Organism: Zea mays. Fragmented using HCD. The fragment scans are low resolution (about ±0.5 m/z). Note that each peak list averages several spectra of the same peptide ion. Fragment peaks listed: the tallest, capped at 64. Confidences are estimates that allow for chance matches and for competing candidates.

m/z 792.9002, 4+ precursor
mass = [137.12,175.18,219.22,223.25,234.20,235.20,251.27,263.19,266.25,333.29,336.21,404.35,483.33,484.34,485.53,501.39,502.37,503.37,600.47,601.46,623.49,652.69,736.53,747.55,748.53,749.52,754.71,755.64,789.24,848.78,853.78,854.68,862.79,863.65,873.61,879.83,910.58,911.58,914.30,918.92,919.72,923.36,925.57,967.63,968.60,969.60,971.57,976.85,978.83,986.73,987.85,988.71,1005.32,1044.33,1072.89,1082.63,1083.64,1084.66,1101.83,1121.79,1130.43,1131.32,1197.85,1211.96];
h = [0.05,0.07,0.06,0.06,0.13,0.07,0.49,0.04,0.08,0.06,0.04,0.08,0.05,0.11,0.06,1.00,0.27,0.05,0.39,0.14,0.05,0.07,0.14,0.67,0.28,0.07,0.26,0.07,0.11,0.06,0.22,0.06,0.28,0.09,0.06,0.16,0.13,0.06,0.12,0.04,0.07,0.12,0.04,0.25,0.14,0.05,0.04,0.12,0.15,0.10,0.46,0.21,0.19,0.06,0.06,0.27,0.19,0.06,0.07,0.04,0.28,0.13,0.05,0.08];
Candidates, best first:
1. LHPPAPFLLPHYSTADSEIDGYFVPAGTR [0.99]
Modifications: none; Intensity explained: 67%; Cleavages seen: 15 of 28; Protein: Indolin-2-one monooxygenase (CYP71C2, Q43255); Location: 398-426; Residues the ladder does not order: L1-H2, P3-L8, P10-D16, G27-T28
Fragment assignments:
175.18 y1
234.20 b2-NH3
251.27 b2
333.29 y3
404.35 y4
483.33 y5-H2O
484.34 y5-NH3 or y9²⁺
501.39 y5
502.37 y5 iso1
600.47 y6
601.46 y6 iso1
747.55 y7
748.53 y7 iso1
873.61 b8
879.83 b16²⁺
910.58 y8
911.58 y8 iso1
914.30 b17-H2O²⁺
923.36 b17²⁺
967.63 y9
968.60 y9 iso1
978.83 b18-H2O²⁺
986.73 b9
987.85 b18²⁺
1044.33 b19²⁺
1082.63 y10
1083.64 y10 iso1
1101.83 b20²⁺
1130.43 b21²⁺
1211.96 b22²⁺